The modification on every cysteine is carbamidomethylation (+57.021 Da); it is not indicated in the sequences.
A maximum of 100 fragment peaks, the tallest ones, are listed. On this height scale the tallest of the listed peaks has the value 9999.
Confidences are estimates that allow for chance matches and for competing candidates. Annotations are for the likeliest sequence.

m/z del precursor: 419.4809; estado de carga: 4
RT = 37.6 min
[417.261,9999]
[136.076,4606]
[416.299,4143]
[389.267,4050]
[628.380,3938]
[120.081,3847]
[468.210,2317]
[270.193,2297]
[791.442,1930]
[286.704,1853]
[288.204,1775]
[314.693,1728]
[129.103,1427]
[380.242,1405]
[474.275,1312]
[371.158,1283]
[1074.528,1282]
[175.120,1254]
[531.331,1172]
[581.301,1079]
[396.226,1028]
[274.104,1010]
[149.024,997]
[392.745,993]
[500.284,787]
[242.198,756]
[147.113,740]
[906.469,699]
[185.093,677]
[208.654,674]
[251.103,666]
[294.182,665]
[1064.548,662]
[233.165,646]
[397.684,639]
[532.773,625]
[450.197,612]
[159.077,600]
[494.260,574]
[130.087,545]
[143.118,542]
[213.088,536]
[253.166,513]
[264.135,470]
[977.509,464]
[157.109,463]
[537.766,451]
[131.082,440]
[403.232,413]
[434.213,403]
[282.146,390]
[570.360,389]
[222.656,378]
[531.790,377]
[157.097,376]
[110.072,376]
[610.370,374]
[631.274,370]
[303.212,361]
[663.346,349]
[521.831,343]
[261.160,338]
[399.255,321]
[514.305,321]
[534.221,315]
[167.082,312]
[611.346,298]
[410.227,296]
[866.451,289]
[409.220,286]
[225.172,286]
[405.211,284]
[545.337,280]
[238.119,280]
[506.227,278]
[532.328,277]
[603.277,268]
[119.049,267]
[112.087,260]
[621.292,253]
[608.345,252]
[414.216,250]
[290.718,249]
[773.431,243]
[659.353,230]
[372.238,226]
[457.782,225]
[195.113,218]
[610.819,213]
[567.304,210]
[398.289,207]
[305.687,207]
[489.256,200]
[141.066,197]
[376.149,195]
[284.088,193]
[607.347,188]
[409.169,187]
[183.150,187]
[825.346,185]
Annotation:
112.087 R-NH3 immonium
120.081 F immonium
129.103 y1-H2O
130.087 y1-NH3
131.082 int. SA-CO
136.076 Y immonium
141.066 int. SA-H2O
147.113 y1
157.097 int. PS-CO
159.077 int. SA
167.082 int. PS-H2O
185.093 int. PS
195.113 int. PP
208.654 y3 2+
213.088 int. PD
233.165 int. LF-CO
242.198 a2
253.166 b2-NH3
261.160 int. LF
264.135 int. PPS-H2O
270.193 b2
274.104 int. SAD
282.146 int. PPS
303.212 y2
305.687 y5-H2O 2+
314.693 y5 2+
371.158 int. PSAD
376.149 int. DYP
389.267 a3
396.226 y6 2+
398.289 y3-H2O
399.255 b3-H2O
416.299 y3
417.261 b3
468.210 int. PPSAD
489.256 y8 2+
531.331 y4
532.773 y9 2+
534.221 int. PSADY
581.301 y10 2+
610.370 y5-H2O
611.346 y5-NH3
628.380 y5
631.274 int. PPSADY
773.431 y6-H2O
791.442 y6
866.451 b8-H2O
906.469 y7
977.509 y8
1064.548 y9
Match: RLFPPSADYPDLRK
Confidence: 99%
Mods: none; Theoretical neutral mass: 1673.8889 Da; Error: +3.3 ppm; Matched intensity: 70%; Backbone bonds with an ion: 12 of 13; Taxon: Homo sapiens; Observed mass: 1673.894 Da; Stretches of unproven order: R1-L2

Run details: Organism of origin: Homo sapiens. For these spectra the fragmentation method was HCD.